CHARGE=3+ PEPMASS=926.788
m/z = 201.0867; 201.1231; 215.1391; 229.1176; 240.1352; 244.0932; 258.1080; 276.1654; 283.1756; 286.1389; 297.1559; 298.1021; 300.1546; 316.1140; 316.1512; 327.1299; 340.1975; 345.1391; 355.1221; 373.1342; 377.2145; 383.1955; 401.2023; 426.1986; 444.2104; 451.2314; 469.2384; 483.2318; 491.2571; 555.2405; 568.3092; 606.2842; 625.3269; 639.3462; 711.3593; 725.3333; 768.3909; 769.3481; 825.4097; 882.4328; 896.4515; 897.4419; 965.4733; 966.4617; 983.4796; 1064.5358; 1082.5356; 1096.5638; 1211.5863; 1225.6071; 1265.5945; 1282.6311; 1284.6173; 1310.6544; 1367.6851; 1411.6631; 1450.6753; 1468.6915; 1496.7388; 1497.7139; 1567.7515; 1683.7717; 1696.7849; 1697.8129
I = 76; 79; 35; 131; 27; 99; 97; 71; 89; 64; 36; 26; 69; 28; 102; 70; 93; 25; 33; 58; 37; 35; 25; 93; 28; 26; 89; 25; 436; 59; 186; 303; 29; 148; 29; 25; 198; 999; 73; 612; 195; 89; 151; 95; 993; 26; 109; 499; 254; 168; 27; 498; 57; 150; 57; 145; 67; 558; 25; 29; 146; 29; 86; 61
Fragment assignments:
* 276.17 = y2 +TR
* 377.21 = y3 +T
* 491.26 = y4 +N
* 606.28 = y5 +D
* 769.35 = y6 +Y
* 882.43 = y7 +I
* 1096.56 = y9 +LT
* 1225.61 = y10 +E
* 1282.63 = y11 +G
* 1411.66 = y12 +E
* 1468.69 = y13 +G
* 1567.75 = y14 +V
* 1696.78 = y15 +E
* 340.20 = b4
* 469.24 = b5 +E
* 568.31 = b6 +V
* 639.35 = b7 +A
* 768.39 = b8 +E
* 825.41 = b9 +G
* 896.45 = b10 +A
* 983.48 = b11 +S
* 1082.54 = b12 +V
* 1211.59 = b13 +E
* 1310.65 = b14 +V
* 1367.69 = b15 +G
* 1496.74 = b16 +E
* 1265.59 = y11-NH3
* 1450.68 = y13-H2O
* 451.23 = b5-H2O
* 965.47 = b11-H2O
* 966.46 = b11-NH3
* 483.23 = b11-H2O^2
* 1064.54 = b12-H2O
* 201.09 = internal-AE
* 201.12 = internal-EV-CO
* 215.14 = internal-LT
* 229.12 = internal-EV
* 244.09 = internal-GEG
* 258.11 = internal-AEG
* 283.18 = internal-PGK
* 286.14 = internal-EVG
* 298.10 = internal-EGE-H2O
* 300.15 = internal-EVA
* 316.11 = internal-EGE
* 316.15 = internal-SVE
* 345.14 = internal-EGAS
* 373.13 = internal-GEGE
* 401.20 = internal-GELT
Assignment: GPGKEVAEGASVEVGEGELTIYDNTTR
Conf.: near certain
Calculated monoisotopic mass: 2777.3355 Da; Backbone bonds with an ion: 21 of 26; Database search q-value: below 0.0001

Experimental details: Derived from Microbacterium sp. Experimental condition: strain: HG3. Proteins were digested with trypsin. Measurements were performed with Q Exactive HF as the instrument.